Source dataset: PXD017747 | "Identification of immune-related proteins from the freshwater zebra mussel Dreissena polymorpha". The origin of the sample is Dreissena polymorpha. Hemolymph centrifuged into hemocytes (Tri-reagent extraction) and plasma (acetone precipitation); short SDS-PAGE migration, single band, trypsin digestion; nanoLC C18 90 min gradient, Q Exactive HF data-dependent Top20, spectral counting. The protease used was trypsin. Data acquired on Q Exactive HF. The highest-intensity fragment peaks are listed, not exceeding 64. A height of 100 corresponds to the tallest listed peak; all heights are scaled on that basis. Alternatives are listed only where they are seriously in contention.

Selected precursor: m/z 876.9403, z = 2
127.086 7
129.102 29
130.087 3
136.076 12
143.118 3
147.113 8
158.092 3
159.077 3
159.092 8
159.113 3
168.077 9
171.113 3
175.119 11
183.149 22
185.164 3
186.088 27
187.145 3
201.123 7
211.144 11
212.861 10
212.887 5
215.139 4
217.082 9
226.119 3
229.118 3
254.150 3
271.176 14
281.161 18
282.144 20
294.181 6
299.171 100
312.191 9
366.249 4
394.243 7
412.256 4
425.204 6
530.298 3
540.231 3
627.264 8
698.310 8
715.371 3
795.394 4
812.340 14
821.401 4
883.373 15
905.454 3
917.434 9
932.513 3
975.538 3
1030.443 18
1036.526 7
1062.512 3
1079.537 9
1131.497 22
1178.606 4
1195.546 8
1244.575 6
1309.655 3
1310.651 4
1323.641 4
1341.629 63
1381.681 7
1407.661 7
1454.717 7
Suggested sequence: QGLLPLTFANASDYDK, 99%
Mods: none | Calculated monoisotopic mass: 1751.8730 Da | Error: -4.0 ppm | Explained intensity: 74% | Neutral mass: 1751.866 Da
Annotation: 299.171 -> b3 | 1341.629 -> y12 | 129.102 -> y1-H2O | 186.088 -> b2 | 1131.497 -> y10 | 183.149 -> internal-LP-CO | 282.144 -> b3-NH3 | 1030.443 -> y9 | 281.161 -> b3-H2O | 883.373 -> y8 | 812.340 -> y7 | 271.176 -> a3 | 136.076 -> Y immonium | 211.144 -> internal-LP | 168.077 -> b2-H2O | 312.191 -> internal-PLT | 147.113 -> y1 | 627.264 -> y5 | 1454.717 -> y13 | 394.243 -> b4-H2O | 294.181 -> internal-PLT-H2O | 425.204 -> y3 | 1244.575 -> y11 | 215.139 -> internal-LT | 412.256 -> b4 | 143.118 -> internal-GL-CO | 530.298 -> internal-PLTFA | 171.113 -> internal-GL | 187.145 -> internal-LT-CO | 130.087 -> y1-NH3 | 540.231 -> y4 | 159.077 -> internal-AS | 158.092 -> a2